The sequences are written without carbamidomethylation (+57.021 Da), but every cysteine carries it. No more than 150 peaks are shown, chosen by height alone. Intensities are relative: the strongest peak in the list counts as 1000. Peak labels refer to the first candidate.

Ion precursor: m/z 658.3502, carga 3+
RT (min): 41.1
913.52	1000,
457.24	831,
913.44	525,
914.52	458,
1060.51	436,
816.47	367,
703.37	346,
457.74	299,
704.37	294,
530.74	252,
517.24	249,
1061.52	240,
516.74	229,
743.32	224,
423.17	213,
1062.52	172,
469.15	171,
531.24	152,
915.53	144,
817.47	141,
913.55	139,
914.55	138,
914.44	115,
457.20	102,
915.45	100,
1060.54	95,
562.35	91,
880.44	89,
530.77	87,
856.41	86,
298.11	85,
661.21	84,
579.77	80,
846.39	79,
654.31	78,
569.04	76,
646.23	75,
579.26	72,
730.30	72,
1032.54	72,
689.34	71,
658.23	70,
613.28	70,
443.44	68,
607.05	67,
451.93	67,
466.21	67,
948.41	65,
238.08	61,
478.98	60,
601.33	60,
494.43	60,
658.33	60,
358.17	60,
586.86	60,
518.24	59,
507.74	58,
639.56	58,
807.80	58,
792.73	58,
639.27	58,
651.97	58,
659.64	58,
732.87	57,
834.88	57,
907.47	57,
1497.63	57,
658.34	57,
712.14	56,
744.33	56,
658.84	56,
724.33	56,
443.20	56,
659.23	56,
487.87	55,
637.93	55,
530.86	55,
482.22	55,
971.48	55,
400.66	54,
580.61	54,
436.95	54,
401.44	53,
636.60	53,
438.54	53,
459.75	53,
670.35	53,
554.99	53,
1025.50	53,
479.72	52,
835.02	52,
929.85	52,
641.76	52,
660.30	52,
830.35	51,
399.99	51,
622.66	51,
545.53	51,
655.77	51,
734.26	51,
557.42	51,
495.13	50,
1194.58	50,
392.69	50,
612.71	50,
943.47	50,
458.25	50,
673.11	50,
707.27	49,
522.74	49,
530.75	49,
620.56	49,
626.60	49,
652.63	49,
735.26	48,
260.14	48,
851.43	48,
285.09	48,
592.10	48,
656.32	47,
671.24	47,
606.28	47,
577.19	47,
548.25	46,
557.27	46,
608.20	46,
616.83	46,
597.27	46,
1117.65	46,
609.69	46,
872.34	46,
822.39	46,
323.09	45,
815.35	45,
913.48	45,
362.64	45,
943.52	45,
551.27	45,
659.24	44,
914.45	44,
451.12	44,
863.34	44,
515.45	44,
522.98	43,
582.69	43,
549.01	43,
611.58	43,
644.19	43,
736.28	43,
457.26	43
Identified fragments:
- 703.37: y6
- 816.47: y7 +I
- 913.52: y8 +P
- 1117.65: y10 +GF
- 743.32: b5
- 856.41: b6 +I
- 579.77: b9^2 +GFP
- 457.20: b7^2 or y8^2
- 530.74: b8^2 or y9^2
- 1060.51: b8 or y9
- 744.33: b5+i
- 817.47: y7+i
Possible identities: {"K[GG]HSEFIGFPISLQVEK": 0.99}
Elemental formula: C91H141N23O26 | Calculated monoisotopic mass: 1972.0418 Da | Error: -6.6 ppm | Intensity explained: 22% | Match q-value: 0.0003 | Observed mass: 1972.029 Da | Order not shown by the fragments: K1-F5, G7-F8, S11-K16

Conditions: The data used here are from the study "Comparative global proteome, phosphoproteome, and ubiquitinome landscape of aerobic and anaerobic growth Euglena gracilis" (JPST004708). The sample material stems from Euglena gracilis. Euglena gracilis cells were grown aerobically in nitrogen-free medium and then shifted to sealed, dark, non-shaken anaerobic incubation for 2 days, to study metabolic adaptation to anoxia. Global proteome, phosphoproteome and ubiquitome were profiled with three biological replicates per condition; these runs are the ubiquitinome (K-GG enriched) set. Sample conditions: strain: NIES-48; material: cells; treatment: anaerobic (sealed, dark, no shaking, 2 days); medium: nitrogen-free modified Cramer-Myers medium pH 3.5; extract: K-epsilon-GG ubiquitin remnant peptide enrichment; method: timsTOF HT, 60 min gradient, DDA. Proteolysis: trypsin. The fragment scans are low resolution (about ±0.5 m/z).